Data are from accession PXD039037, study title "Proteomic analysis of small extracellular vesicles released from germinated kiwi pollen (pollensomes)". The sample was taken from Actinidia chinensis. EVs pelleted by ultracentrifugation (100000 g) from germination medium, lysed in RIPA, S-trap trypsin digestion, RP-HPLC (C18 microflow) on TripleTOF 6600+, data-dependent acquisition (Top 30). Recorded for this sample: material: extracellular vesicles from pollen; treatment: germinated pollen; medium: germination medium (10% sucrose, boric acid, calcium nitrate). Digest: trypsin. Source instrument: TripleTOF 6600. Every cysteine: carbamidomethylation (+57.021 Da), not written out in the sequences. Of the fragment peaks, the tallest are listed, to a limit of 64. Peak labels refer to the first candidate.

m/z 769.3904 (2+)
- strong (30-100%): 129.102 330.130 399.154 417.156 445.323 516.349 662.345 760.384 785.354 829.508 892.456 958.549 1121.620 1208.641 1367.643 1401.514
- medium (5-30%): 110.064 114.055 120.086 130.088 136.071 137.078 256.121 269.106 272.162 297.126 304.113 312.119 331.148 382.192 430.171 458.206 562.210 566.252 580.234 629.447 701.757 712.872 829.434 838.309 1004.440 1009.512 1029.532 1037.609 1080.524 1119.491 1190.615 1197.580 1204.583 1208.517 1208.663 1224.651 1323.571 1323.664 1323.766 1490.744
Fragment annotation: 958.549 is y(9)+ | 1121.620 is y(10)+ | 829.508 is y(8)+ | 760.384 is precursor-H2O++ | 330.130 is b(3)+ | 662.345 is y(12)++ | 399.154 is b(4)-H2O+ | 129.102 is y(1)-H2O+ | 417.156 is b(4)+ | 516.349 is y(5)+ | 580.234 is b(5)+ | 838.309 is b(7)+ | 304.113 is internal TDS | 312.119 is b(3)-H2O+ | 562.210 is b(5)-H2O+ | 712.872 is y(13)++ | 1208.663 is y(11)+ | 1323.664 is y(12)+ | 1004.440 is b(9)-H2O+ | 114.055 is b(1)+ | 130.088 is y(1)-NH3+
Peptide matches:
* (ac)-ATDSYEEAIAGLKK (firm)
Mods: acetylation on the N-terminus
Precursor error: -0.6 ppm
Share of listed intensity explained: 56%
Bond coverage: 8 of 13
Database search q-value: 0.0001
Precursor neutral mass: 1536.766 Da
Residues the ladder does not order: A8-I9, A10-K14